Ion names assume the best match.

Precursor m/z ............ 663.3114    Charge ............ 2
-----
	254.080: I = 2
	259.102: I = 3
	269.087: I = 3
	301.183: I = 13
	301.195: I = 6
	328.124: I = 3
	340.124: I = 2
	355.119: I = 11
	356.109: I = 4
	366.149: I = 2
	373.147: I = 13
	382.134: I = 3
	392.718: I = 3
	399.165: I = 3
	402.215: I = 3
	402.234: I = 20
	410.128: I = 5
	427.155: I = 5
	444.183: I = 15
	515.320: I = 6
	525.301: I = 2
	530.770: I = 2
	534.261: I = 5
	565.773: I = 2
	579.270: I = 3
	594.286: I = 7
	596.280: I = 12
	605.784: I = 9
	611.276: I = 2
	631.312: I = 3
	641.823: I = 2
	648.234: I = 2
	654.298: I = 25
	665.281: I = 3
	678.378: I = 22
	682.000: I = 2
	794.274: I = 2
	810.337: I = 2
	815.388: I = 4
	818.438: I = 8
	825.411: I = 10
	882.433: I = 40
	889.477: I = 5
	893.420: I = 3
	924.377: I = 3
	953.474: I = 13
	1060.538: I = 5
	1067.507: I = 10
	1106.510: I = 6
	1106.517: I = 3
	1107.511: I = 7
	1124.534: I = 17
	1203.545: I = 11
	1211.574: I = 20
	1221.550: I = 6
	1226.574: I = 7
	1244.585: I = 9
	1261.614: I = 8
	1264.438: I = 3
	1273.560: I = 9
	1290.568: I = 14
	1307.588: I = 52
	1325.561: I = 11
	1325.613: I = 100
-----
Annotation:
y3 301.18
y4 402.23
y5 515.32
y6 678.38
y7 825.41
y8 882.43
y9 953.47
y10 1067.51
y10 2+ 534.26
y11 1124.53
y12 1211.57
b3 259.10
b4 373.15
b5 444.18
b7 648.23
b9 924.38
y8-CH4SO 818.44
y9-CH4SO 889.48
y11-CH4SO 1060.54
y11-H2O 1106.52
y11-NH3 1107.51
b5-NH3 427.16
b8-NH3 794.27
precursor-CH4SO 2+ 631.31
precursor-H2O 2+ 654.30
precursor 1325.61
Interpretation: NSGNAGM[Oxidation]YITGPK
Estimated probability: 0.99
Explained intensity: 61% | Cleavages seen: 10 of 12 | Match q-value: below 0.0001 | Taxon: Akkermansia muciniphila | Order not shown by the fragments: G11-K13

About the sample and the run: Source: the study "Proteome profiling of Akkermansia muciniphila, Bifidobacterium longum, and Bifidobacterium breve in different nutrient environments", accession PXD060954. Taxon: Akkermansia muciniphila ATCC BAA-835. Experimental condition: strain: ATCC BAA-835; treatment: monoculture; medium: BHI base medium; material: cell pellet; time: 24 h. Digestion of the proteins employed trypsin. Measured on timsTOF Pro.